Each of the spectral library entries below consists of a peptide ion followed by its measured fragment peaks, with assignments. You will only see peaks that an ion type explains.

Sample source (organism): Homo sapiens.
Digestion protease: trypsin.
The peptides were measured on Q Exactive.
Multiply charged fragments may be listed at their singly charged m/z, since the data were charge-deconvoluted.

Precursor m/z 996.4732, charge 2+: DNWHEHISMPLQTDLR
159.091 31 imm(W)
175.119 24 y1
267.110 19 int. HE
288.203 229 y2
525.219 19 a4
553.215 28 b4
682.253 91 b5
819.314 95 b6
842.466 105 y7
932.409 40 b7
938.955 59 y15²⁺
1060.542 242 y9
1173.619 79 y10
1310.688 247 y11
1439.741 73 y12
1704.742 34 b14
1991.935 999 prec
Probability correct: 99%